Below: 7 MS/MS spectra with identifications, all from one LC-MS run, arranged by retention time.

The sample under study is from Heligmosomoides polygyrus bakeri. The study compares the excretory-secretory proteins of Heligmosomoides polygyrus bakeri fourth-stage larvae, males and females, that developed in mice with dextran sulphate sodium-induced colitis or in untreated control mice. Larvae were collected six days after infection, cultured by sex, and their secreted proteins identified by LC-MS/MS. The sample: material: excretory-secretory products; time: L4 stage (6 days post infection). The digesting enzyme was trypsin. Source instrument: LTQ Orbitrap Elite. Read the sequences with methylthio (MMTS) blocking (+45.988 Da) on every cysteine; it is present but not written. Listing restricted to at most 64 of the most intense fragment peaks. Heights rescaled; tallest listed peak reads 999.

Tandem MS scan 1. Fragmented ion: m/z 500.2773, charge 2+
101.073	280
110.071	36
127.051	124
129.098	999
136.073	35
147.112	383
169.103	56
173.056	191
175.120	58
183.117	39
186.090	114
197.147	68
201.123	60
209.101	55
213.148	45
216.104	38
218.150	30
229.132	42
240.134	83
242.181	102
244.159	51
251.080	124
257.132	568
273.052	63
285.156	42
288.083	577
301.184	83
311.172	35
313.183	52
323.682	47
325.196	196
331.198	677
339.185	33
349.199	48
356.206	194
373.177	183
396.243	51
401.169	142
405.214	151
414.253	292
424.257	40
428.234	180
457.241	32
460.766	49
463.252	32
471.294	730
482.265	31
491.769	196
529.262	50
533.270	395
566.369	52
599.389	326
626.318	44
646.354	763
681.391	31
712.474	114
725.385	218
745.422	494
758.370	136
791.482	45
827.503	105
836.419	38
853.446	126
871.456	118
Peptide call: GDDLKPVQK (confidence 99%)
Molecular formula: C43H74N12O15
Mass error: +0.4 ppm
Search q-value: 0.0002
Protein's organism: Heligmosomoides polygyrus
Precursor neutral mass: 998.540 Da
Matched peaks:
101.073	280	?
110.071	36	?
127.051	124	?
129.098	999	?
136.073	35	?
147.112	383	y1
169.103	56	?
173.056	191	b2
175.120	58	?
183.117	39	?
186.090	114	?
197.147	68	?
201.123	60	?
209.101	55	?
213.148	45	?
216.104	38	?
218.150	30	?
229.132	42	?
240.134	83	?
242.181	102	?
244.159	51	?
251.080	124	?
257.132	568	?
273.052	63	?
285.156	42	?
288.083	577	b3
301.184	83	?
311.172	35	?
313.183	52	?
323.682	47	?
325.196	196	?
331.198	677	?
339.185	33	?
349.199	48	?
356.206	194	?
373.177	183	?
396.243	51	?
401.169	142	b4
405.214	151	?
414.253	292	y7++
424.257	40	?
428.234	180	?
457.241	32	?
460.766	49	?
463.252	32	y8-NH3++
471.294	730	y4
482.265	31	?
491.769	196	p-NH3++
529.262	50	b5
533.270	395	?
566.369	52	?
599.389	326	y5
626.318	44	b6
646.354	763	?
681.391	31	?
712.474	114	y6
725.385	218	b7
745.422	494	?
758.370	136	?
791.482	45	?
827.503	105	y7
836.419	38	b8-NH3
853.446	126	b8
871.456	118	?

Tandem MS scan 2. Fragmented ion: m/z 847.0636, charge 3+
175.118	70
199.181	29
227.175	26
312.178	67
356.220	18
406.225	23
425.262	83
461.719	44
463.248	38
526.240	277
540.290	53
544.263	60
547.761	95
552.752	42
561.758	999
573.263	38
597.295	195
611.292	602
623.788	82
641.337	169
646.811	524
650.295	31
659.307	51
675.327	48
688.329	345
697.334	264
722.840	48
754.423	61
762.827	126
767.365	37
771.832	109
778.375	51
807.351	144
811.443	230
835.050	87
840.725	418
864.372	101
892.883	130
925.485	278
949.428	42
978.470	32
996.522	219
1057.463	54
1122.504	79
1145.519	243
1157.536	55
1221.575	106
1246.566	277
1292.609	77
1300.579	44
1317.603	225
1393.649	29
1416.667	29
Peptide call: SNWRPHGSEAVATCANGLTDIHR selected as M+1 (confidence 99%)
Molecular formula: C105H164N36O34S2
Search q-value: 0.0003
Protein's organism: Heligmosomoides polygyrus
Precursor neutral mass: 2538.169 Da (M+1 peak)
Matched peaks:
175.118	70	y1
199.181	29	?
227.175	26	?
312.178	67	y2
356.220	18	?
406.225	23	y7++
425.262	83	y3
461.719	44	b8++
463.248	38	y8++
526.240	277	b9++
540.290	53	y4
544.263	60	b4
547.761	95	?
552.752	42	b10-H2O++
561.758	999	b10++
573.263	38	y10++
597.295	195	?
611.292	602	b11++
623.788	82	y11++
641.337	169	y5
646.811	524	b12++
650.295	31	y12-H2O++
659.307	51	y12++
675.327	48	?
688.329	345	b13-H2O++
697.334	264	b13++
722.840	48	?
754.423	61	y6
762.827	126	b14-H2O++
767.365	37	?
771.832	109	b14++
778.375	51	b6
807.351	144	b15++
811.443	230	y7
835.050	87	?
840.725	418	p-H2O+++
864.372	101	b16++
892.883	130	b17++
925.485	278	y8
949.428	42	b18++
978.470	32	?
996.522	219	y9
1057.463	54	b20++
1122.504	79	b10
1145.519	243	y10
1157.536	55	?
1221.575	106	b11
1246.566	277	y11
1292.609	77	b12
1300.579	44	y12-NH3
1317.603	225	y12
1393.649	29	b13
1416.667	29	y13

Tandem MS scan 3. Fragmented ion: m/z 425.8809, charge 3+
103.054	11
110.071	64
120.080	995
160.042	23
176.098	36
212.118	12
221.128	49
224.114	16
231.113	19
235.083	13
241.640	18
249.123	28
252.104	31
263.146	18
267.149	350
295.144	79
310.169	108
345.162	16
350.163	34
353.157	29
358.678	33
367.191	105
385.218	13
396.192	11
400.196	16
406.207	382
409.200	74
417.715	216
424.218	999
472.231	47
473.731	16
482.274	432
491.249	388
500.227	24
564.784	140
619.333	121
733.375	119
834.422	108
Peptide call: FFFTNHPD(-18.01)LR (confidence 85%)
Molecular formula: C62H82N16O14
Mass error: +1.0 ppm
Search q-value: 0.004
Protein's organism: Heligmosomoides polygyrus
Precursor neutral mass: 1274.621 Da
Matched peaks:
103.054	11	?
110.071	64	H immonium
120.080	995	F immonium
160.042	23	?
176.098	36	?
212.118	12	?
221.128	49	internal FT-CO
224.114	16	?
231.113	19	internal FT-H2O
235.083	13	?
241.640	18	y4++
249.123	28	internal FT
252.104	31	?
263.146	18	?
267.149	350	a2
295.144	79	b2
310.169	108	y5++
345.162	16	?
350.163	34	?
353.157	29	internal TNH
358.678	33	y6-NH3++
367.191	105	y6++
385.218	13	y3
396.192	11	internal FFT
400.196	16	?
406.207	382	?
409.200	74	y7-NH3++
417.715	216	y7++
424.218	999	?
472.231	47	?
473.731	16	?
482.274	432	y4
491.249	388	y8++
500.227	24	internal FTNH
564.784	140	y9++
619.333	121	y5
733.375	119	y6
834.422	108	y7

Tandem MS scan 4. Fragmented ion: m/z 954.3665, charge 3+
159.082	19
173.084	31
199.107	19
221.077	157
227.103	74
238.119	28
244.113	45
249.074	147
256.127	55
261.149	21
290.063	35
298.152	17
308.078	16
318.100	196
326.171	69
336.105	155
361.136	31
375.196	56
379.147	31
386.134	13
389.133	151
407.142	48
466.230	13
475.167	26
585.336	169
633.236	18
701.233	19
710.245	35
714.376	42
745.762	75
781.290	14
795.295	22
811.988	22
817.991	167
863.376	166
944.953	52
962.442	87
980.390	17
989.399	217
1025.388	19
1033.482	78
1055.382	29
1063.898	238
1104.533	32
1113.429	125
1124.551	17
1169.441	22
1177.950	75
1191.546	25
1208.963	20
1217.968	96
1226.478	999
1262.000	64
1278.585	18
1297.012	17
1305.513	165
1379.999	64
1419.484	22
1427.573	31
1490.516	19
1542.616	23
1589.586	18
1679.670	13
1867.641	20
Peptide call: VCSAPEVCPSNHDCSSAAVCEPLGGNK selected as M+3 (confidence 99%)
Molecular formula: C111H180N32O40S8
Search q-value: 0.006
Protein's organism: Heligmosomoides polygyrus
Precursor neutral mass: 2860.078 Da (M+3 peak)
Matched peaks:
159.082	19	?
173.084	31	?
199.107	19	internal PE-CO
221.077	157	a2
227.103	74	internal PE
238.119	28	internal SAP-H2O
244.113	45	?
249.074	147	b2
256.127	55	internal SAP
261.149	21	?
290.063	35	?
298.152	17	?
308.078	16	?
318.100	196	?
326.171	69	internal PEV
336.105	155	b3
361.136	31	?
375.196	56	y4
379.147	31	a4
386.134	13	?
389.133	151	b4-H2O
407.142	48	b4
466.230	13	?
475.167	26	internal PEVC
585.336	169	y6
633.236	18	b6
701.233	19	?
710.245	35	?
714.376	42	y7
745.762	75	?
781.290	14	?
795.295	22	?
811.988	22	?
817.991	167	?
863.376	166	y8
944.953	52	?
962.442	87	y9
980.390	17	y19-H2O++
989.399	217	y19++
1025.388	19	?
1033.482	78	y10
1055.382	29	y20-NH3++
1063.898	238	y20++
1104.533	32	y11
1113.429	125	y21++
1124.551	17	?
1169.441	22	y22-NH3++
1177.950	75	y22++
1191.546	25	y12
1208.963	20	?
1217.968	96	y23-NH3++
1226.478	999	y23++
1262.000	64	y24++
1278.585	18	y13
1297.012	17	y25-NH3++
1305.513	165	y25++
1379.999	64	y26++
1419.484	22	?
1427.573	31	y14
1490.516	19	?
1542.616	23	y15
1589.586	18	?
1679.670	13	y16
1867.641	20	?

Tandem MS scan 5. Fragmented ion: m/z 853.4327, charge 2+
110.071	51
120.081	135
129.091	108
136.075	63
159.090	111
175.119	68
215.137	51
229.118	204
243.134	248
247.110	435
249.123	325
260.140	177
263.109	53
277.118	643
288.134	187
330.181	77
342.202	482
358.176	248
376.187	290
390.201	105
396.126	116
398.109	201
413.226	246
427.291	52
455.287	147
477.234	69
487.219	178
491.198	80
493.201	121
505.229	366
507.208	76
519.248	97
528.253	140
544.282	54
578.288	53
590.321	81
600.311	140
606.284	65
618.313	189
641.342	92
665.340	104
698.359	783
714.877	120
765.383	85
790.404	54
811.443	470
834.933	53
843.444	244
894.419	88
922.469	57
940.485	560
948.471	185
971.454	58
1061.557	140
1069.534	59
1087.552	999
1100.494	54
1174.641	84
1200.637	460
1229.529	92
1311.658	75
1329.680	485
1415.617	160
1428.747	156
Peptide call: EFVELFEIGLDHTR selected as M+1 (confidence 99%)
Molecular formula: C78H117N19O24
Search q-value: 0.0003
Protein's organism: Heligmosomoides polygyrus
Precursor neutral mass: 1704.851 Da (M+1 peak)
Matched peaks:
110.071	51	H immonium
120.081	135	F immonium
129.091	108	?
136.075	63	?
159.090	111	?
175.119	68	y1
215.137	51	internal EL-CO
229.118	204	internal VE
243.134	248	internal EL
247.110	435	?
249.123	325	a2
260.140	177	?
263.109	53	?
277.118	643	b2
288.134	187	?
330.181	77	?
342.202	482	internal VEL
358.176	248	b3-H2O
376.187	290	b3
390.201	105	internal ELF
396.126	116	?
398.109	201	?
413.226	246	y3
427.291	52	?
455.287	147	?
477.234	69	a4
487.219	178	b4-H2O
491.198	80	?
493.201	121	?
505.229	366	b4
507.208	76	?
519.248	97	internal ELFE
528.253	140	y4
544.282	54	y9++
578.288	53	?
590.321	81	a5
600.311	140	?
606.284	65	?
618.313	189	b5
641.342	92	y5
665.340	104	y11++
698.359	783	y6
714.877	120	y12++
765.383	85	b6
790.404	54	?
811.443	470	y7
834.933	53	?
843.444	244	?
894.419	88	b7
922.469	57	y8-H2O
940.485	560	y8
948.471	185	?
971.454	58	?
1061.557	140	?
1069.534	59	y9-H2O
1087.552	999	y9
1100.494	54	?
1174.641	84	?
1200.637	460	y10
1229.529	92	?
1311.658	75	y11-H2O
1329.680	485	y11
1415.617	160	?
1428.747	156	y12

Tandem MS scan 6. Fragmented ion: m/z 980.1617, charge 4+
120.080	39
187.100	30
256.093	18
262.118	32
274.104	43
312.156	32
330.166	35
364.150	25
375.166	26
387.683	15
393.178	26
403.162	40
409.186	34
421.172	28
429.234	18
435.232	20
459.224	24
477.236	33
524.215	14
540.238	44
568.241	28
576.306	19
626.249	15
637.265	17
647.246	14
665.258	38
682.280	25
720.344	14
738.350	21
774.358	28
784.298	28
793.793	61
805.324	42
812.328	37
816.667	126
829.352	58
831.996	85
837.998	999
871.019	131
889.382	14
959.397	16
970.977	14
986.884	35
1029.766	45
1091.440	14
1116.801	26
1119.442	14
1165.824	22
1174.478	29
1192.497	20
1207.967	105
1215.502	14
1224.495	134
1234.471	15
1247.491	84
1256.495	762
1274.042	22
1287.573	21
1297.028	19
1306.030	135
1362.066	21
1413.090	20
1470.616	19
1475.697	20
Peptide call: ADSFFNFFDTIVPPTEDHKNEDDDDDDSHDLM(+15.99)R selected as M+2 (confidence 98%)
Molecular formula: C167H235N43O65S
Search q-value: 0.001
Protein's organism: Heligmosomoides polygyrus
Precursor neutral mass: 3916.618 Da (M+2 peak)
Matched peaks:
120.080	39	F immonium
187.100	30	?
256.093	18	b3-H2O
262.118	32	internal FN
274.104	43	b3
312.156	32	internal DTI-H2O
330.166	35	internal DTI
364.150	25	internal FDT
375.166	26	?
387.683	15	y6++
393.178	26	a4
403.162	40	b4-H2O
409.186	34	internal FFN
421.172	28	b4
429.234	18	internal DTIV
435.232	20	?
459.224	24	?
477.236	33	internal FDTI
524.215	14	internal NFFD
540.238	44	?
568.241	28	b5
576.306	19	?
626.249	15	?
637.265	17	?
647.246	14	?
665.258	38	b6-NH3
682.280	25	b6
720.344	14	?
738.350	21	?
774.358	28	y6
784.298	28	?
793.793	61	?
805.324	42	?
812.328	37	b7-NH3
816.667	126	?
829.352	58	b7
831.996	85	?
837.998	999	y21+++
871.019	131	y22+++
889.382	14	y7
959.397	16	b8-NH3
970.977	14	?
986.884	35	y16++
1029.766	45	y26+++
1091.440	14	b9
1116.801	26	y28+++
1119.442	14	y9
1165.824	22	y29+++
1174.478	29	b10-H2O
1192.497	20	b10
1207.967	105	y20++
1215.502	14	?
1224.495	134	y21-CH4SO++
1234.471	15	y10
1247.491	84	y21-H2O++
1256.495	762	y21++
1274.042	22	?
1287.573	21	b11-H2O
1297.028	19	y22-H2O++
1306.030	135	y22++
1362.066	21	?
1413.090	20	y24++
1470.616	19	y25++
1475.697	20	?

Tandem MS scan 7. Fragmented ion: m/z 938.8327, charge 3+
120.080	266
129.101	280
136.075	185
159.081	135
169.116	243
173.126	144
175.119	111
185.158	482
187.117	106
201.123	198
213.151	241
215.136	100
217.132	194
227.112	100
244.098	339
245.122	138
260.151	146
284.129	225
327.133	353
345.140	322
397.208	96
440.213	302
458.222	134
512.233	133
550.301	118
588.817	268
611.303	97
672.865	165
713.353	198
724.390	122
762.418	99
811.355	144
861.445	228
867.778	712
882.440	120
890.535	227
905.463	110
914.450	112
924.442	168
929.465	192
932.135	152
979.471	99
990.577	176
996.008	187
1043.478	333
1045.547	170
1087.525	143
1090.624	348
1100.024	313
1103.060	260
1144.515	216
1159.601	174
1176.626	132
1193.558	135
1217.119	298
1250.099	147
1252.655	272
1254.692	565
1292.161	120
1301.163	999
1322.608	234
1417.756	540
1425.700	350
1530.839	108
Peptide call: VLPADLDVLITHTPALGYLDTFGSER selected as M+1 (confidence 99%)
Molecular formula: C128H201N31O40
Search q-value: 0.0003
Precursor neutral mass: 2813.476 Da (M+1 peak)
Matched peaks:
120.080	266	F immonium
129.101	280	?
136.075	185	Y immonium
159.081	135	?
169.116	243	?
173.126	144	?
175.119	111	y1
185.158	482	?
187.117	106	?
201.123	198	?
213.151	241	?
215.136	100	?
217.132	194	?
227.112	100	?
244.098	339	?
245.122	138	?
260.151	146	?
284.129	225	?
327.133	353	?
345.140	322	?
397.208	96	internal LPAD
440.213	302	?
458.222	134	?
512.233	133	internal PADLD
550.301	118	?
588.817	268	?
611.303	97	internal PADLDV
672.865	165	?
713.353	198	y13++
724.390	122	b7
762.418	99	?
811.355	144	y7
861.445	228	?
867.778	712	y24+++
882.440	120	?
890.535	227	?
905.463	110	?
914.450	112	?
924.442	168	y8
929.465	192	?
932.135	152	?
979.471	99	?
990.577	176	?
996.008	187	y18++
1043.478	333	?
1045.547	170	y19++
1087.525	143	?
1090.624	348	?
1100.024	313	?
1103.060	260	y20++
1144.515	216	y10
1159.601	174	y21++
1176.626	132	?
1193.558	135	?
1217.119	298	y22++
1250.099	147	?
1252.655	272	?
1254.692	565	?
1292.161	120	y24-H2O++
1301.163	999	y24++
1322.608	234	?
1417.756	540	?
1425.700	350	y13
1530.839	108	?